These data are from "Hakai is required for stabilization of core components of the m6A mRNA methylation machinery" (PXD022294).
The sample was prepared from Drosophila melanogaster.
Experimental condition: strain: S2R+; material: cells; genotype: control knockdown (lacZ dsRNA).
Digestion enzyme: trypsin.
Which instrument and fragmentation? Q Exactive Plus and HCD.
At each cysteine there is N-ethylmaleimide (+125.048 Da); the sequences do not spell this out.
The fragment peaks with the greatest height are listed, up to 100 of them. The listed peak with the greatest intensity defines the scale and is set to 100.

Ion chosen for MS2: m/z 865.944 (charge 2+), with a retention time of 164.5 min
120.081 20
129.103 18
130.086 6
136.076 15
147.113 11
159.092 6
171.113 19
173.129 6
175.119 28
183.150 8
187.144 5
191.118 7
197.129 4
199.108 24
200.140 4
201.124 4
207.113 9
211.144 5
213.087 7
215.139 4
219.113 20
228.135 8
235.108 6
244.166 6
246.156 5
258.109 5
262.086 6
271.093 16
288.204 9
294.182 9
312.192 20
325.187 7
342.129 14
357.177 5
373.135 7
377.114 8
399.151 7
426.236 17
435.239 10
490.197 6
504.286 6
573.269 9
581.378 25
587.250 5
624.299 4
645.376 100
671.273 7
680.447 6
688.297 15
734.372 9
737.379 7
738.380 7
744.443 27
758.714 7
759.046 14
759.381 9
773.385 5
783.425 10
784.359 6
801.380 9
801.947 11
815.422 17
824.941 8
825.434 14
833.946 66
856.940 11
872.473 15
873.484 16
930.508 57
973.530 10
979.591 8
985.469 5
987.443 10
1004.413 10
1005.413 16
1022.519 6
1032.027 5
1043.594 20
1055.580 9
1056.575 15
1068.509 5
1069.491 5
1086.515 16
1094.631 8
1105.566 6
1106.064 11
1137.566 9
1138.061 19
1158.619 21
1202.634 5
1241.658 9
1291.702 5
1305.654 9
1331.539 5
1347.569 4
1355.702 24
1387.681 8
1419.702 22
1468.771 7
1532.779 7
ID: TPINM(+15.99)DLGEVPIM(+15.99)LR (0.99)
Calculated monoisotopic mass: 1729.8743 Da
Bonds covered: 13 of 14
Source protein: DNA-directed RNA polymerase I subunit RPA2 (Polr1B, P20028)
Protein's organism: Drosophila melanogaster
Neutral mass: 1729.873 Da
Order taken from the database: P11-I12
Peak labels: 171.113: a2, 175.119: y1, 183.150: int(PI-CO), 197.129: int(VP), 199.108: b2, 200.140: int(IN-CO), 211.144: int(PI), 228.135: int(IN), 262.086: int(NM(+15.99)), 288.204: y2, 294.182: b3-H2O, 312.192: b3, 325.187: int(PIN), 377.114: int(NM(+15.99)D), 426.236: b4, 435.239: y3, 490.197: int(INM(+15.99)D), 573.269: b5, 581.378: y5-CH4SO, 587.250: int(PINM(+15.99)D), 624.299: b6-CH4SO, 645.376: y5, 671.273: b6-NH3, 680.447: y6-CH4SO, 688.297: b6, 737.379: b7-CH4SO, 744.443: y6, 773.385: a7, 783.425: y14-CH4SO²⁺, 784.359: b7-NH3, 801.380: b7, 815.422: y14²⁺, 833.946: p-CH4SO²⁺, 856.940: p-H2O²⁺, 873.484: y7, 930.508: y8, 979.591: y9-CH4SO, 987.443: b9, 1022.519: b10-CH4SO, 1043.594: y9, 1068.509: b10-H2O, 1069.491: b10-NH3, 1086.515: b10, 1158.619: y10, 1241.658: y11-CH4SO, 1305.654: y11, 1355.702: y12-CH4SO, 1419.702: y12, 1532.779: y13